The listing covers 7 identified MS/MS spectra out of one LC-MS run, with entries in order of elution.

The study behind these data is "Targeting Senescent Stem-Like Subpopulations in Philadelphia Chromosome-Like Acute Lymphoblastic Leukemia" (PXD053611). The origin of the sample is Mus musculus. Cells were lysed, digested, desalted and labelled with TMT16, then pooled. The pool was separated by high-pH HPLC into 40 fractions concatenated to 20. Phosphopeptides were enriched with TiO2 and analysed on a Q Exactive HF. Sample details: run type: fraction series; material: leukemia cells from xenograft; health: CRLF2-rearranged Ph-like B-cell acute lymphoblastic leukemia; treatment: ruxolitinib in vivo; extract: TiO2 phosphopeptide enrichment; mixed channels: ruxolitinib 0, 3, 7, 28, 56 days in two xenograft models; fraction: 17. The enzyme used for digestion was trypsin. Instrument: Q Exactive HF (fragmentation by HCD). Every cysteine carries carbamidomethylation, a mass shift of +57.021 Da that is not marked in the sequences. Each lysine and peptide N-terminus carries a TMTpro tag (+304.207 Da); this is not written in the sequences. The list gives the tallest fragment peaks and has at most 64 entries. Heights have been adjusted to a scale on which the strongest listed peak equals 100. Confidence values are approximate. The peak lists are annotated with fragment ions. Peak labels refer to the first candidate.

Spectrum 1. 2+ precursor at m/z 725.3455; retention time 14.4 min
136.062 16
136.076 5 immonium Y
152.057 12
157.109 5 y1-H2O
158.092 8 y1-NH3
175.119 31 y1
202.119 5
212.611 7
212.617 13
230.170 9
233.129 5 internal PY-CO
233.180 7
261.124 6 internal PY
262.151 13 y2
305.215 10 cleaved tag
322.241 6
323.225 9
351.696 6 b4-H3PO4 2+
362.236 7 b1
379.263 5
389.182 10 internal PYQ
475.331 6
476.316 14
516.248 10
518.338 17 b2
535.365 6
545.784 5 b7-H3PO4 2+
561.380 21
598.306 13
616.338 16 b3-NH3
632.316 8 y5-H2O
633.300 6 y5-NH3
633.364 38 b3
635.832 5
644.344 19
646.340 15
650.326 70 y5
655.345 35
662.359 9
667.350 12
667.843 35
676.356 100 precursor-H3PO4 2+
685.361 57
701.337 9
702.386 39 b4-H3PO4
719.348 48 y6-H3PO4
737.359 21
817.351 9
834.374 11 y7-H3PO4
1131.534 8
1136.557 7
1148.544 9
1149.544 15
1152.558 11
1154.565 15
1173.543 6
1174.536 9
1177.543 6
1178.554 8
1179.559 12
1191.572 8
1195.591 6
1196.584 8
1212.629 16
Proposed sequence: GRDS(ph)PYQSR
Conf.: almost certain, 99%
Taxon: Mus musculus

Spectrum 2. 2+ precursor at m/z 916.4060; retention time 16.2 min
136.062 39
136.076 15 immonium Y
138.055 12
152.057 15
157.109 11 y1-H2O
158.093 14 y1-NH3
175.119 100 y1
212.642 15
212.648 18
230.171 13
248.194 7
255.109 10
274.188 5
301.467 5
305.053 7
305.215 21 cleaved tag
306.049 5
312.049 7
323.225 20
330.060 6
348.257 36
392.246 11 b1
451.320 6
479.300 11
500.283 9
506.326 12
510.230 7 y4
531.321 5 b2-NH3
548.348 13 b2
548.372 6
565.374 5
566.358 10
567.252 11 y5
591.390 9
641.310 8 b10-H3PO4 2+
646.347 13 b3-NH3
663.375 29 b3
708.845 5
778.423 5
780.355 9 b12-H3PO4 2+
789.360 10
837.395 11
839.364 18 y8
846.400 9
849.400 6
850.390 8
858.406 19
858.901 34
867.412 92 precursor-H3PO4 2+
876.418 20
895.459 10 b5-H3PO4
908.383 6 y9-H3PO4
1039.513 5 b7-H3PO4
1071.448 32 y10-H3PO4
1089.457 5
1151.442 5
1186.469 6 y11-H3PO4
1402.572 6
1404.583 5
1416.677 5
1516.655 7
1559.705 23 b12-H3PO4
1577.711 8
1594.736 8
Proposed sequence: SRDYS(ph)GSQGGYDR
Conf.: almost certain, 98%
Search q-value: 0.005 | Taxon: Mus musculus

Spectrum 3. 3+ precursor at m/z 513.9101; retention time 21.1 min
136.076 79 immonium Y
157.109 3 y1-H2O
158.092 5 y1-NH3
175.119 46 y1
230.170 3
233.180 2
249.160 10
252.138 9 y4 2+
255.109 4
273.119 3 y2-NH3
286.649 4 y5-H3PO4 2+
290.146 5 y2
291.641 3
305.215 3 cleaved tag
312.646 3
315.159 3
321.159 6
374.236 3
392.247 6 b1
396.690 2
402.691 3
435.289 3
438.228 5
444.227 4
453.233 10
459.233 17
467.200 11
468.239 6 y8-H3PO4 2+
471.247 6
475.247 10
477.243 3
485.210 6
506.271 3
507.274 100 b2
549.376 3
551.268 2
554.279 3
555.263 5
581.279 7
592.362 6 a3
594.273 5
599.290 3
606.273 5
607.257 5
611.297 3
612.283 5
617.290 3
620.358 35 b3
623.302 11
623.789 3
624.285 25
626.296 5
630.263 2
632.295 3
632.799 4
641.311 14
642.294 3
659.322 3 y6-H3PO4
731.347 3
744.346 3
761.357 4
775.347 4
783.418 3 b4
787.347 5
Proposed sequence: SDLYSS(ph)GRDR
Conf.: highly likely, 90%
Also possible: SDLYS(ph)SGRDR (less likely, 5%)
Localization is not certain.

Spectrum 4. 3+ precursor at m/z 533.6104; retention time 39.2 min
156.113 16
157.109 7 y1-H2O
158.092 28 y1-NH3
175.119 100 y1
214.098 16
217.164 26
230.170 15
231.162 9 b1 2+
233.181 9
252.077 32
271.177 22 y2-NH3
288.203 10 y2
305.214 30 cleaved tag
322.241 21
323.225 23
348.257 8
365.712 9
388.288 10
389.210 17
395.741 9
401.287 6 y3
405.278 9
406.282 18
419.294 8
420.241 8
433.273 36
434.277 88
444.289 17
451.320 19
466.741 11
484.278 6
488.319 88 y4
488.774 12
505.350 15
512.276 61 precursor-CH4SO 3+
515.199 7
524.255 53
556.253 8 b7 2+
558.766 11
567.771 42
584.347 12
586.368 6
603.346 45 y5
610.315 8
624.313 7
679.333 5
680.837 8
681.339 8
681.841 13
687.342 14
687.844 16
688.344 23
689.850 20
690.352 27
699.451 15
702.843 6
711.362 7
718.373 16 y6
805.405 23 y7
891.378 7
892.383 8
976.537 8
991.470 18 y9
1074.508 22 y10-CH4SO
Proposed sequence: RM(ox)GESDDSILR
Conf.: almost certain, 99%
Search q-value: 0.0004

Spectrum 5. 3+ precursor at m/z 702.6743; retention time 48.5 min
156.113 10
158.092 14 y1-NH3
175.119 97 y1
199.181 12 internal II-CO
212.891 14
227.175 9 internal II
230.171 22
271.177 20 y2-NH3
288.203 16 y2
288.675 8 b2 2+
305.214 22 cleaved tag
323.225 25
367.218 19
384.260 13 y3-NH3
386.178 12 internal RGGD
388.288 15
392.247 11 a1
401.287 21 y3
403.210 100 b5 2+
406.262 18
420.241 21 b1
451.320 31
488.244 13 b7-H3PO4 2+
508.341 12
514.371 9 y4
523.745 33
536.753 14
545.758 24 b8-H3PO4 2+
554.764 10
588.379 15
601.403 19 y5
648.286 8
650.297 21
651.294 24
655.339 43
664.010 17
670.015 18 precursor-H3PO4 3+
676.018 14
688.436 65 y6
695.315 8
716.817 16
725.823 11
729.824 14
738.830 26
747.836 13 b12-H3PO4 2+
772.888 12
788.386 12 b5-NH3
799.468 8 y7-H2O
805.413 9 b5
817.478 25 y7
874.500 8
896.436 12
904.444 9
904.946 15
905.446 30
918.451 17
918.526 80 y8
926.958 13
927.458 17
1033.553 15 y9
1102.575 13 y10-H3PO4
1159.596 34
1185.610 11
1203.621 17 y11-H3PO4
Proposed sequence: DRGGDTS(ph)DTESSIIIR
Conf.: highly likely, 95%
Also possible: DRGGDT(ph)SDTESSIIIR (less likely, 5%)
Localization is not certain.
Taxon: Mus musculus

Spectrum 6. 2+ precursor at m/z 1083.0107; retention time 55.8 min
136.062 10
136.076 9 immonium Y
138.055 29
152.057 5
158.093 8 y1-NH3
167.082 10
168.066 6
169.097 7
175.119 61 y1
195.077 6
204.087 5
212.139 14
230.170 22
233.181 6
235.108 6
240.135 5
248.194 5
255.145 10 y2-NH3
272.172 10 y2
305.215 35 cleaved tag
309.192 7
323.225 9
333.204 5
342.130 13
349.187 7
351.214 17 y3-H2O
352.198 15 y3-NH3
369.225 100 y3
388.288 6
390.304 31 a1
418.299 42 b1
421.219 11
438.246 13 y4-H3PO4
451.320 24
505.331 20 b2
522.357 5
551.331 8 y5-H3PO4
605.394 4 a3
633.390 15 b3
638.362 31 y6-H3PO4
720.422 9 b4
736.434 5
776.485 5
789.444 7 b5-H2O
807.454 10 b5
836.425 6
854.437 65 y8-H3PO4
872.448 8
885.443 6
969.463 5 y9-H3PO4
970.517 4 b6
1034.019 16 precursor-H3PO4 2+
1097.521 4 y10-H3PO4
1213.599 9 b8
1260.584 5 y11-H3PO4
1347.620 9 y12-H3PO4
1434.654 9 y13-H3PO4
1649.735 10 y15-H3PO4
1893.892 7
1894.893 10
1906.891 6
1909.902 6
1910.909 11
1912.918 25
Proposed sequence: LSQSSYQDSESLS(ph)PPR
Conf.: almost certain, 99%
Taxon: Mus musculus

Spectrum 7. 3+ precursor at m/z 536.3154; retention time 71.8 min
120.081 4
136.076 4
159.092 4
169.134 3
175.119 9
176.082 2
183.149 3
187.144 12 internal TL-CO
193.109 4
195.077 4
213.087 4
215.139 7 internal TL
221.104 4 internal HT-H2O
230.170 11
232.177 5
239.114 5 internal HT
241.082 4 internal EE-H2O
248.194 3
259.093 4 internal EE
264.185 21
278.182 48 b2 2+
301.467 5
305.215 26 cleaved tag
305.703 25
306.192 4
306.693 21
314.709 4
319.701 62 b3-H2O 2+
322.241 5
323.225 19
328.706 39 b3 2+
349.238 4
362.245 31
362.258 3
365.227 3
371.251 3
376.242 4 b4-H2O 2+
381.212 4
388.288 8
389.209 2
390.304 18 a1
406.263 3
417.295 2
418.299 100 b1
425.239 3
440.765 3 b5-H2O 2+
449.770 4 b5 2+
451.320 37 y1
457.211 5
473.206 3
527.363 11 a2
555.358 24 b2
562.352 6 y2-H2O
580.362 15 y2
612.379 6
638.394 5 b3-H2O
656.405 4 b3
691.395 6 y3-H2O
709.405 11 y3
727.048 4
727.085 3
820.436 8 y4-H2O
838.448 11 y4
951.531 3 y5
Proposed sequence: LHTLEEEK
Conf.: almost certain, 99%
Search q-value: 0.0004 | Taxon: Mus musculus